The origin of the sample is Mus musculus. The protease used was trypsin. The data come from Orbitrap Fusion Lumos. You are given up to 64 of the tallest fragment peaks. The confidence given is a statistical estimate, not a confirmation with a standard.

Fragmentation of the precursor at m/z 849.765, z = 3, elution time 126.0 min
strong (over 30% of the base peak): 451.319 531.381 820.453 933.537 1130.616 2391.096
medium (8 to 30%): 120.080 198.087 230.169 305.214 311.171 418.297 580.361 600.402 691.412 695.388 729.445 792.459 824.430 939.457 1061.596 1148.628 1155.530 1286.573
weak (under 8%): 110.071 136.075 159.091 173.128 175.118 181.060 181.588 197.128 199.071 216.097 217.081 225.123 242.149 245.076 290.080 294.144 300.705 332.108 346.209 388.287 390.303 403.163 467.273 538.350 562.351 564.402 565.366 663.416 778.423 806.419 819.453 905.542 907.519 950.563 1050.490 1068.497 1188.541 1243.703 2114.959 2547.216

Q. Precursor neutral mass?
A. It comes to 2546.273 Da, via (m/z − 1.00728) × 3.

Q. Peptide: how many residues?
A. Residue count: 16.

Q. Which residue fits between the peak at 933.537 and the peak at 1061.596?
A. Peak-to-peak difference 128.059; matches glutamine (Q), residue mass 128.059.

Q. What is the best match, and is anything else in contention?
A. {"(+304.21)-LLC(+57.02)ELQSIMSEDEDEK(+304.21)": "very high"}

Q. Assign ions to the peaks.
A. 198.09 internal QS-H2O, 199.07 internal SE-H2O, 216.10 internal QS, 217.08 internal SE, 242.15 internal LQ, 245.08 internal ED, 290.08 internal C(+57.02)E, 305.21 tag ion, 332.11 internal SED, 390.30 a(1), 403.16 internal LC(+57.02)E, 418.30 b(1), 451.32 y(1), 531.38 b(2), 562.35 y(2)-H2O, 580.36 y(2), 663.42 a(3), 691.41 b(3), 695.39 y(3), 792.46 a(4), 806.42 y(4)-H2O, 820.45 b(4), 824.43 y(4), 905.54 a(5), 933.54 b(5), 939.46 y(5), 1050.49 y(6)-H2O, 1061.60 b(6), 1068.50 y(6), 1130.62 b(7)-H2O, 1148.63 b(7), 1155.53 y(7), 1243.70 b(8)-H2O, 1286.57 y(8)

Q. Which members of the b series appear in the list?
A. b1, b2, b3, b4, b5, b6 and b7.

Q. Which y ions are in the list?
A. y1, y2, y3, y4, y5, y6, y7 and y8.

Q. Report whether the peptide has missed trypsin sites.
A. None were missed.

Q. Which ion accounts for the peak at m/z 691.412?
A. The identity of the m/z 691.412 peak is b(3): the first 3 residues (LLC), charge 1+.